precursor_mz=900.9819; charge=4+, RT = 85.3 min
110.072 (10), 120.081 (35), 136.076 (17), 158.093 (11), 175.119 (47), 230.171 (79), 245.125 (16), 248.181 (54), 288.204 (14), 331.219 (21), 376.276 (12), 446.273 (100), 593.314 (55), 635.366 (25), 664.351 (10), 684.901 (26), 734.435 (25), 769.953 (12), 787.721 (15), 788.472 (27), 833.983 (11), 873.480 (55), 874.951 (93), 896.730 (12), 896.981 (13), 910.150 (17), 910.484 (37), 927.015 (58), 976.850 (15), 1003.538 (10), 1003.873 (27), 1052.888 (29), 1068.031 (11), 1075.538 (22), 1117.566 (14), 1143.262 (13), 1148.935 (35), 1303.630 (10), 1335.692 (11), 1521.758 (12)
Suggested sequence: [TMT6plex]-TFDAFTK[TMT6plex]VVAQADARGEFLSDAQLDALSR - 0.99
Calculated monoisotopic mass: 3599.8990 Da; Mass error: -0.1 ppm; Intensity explained: 75%; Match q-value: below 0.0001
Peaks accounted for: 120.081 (immonium F); 158.093 (y1-NH3+); 175.119 (y1+); 230.171 (tag ion); 245.125 (y2-NH3+); 331.219 (b1+); 446.273 (y4+); 593.314 (b3+); 635.366 (b7++); 664.351 (b4+); 684.901 (b8++); 734.435 (b9++); 769.953 (b10++); 833.983 (b11++); 873.480 (y8+); 874.951 (y16++); 896.730 (parent-NH3++++); 896.981 (parent-NH3++++ isotope); 910.150 (b21+++); 910.484 (b21+++ isotope); 927.015 (b13++); 1003.538 (y26+++); 1003.873 (y26+++ isotope); 1075.538 (y10+); 1335.692 (y12+); 1521.758 (y14+)

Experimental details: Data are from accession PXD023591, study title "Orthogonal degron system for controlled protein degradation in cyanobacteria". The biological material was derived from Synechococcus elongatus PCC 7942 = FACHB-805. Experimental condition: strain: PCC 7942; method: TMT labelling, nanoLC-MS/MS Q Exactive HF-X, HCD DDA; mixed conditions: uninduced, 2 h induced, 4 h induced degron system (3 replicates each). The peptides come from proteins digested with trypsin.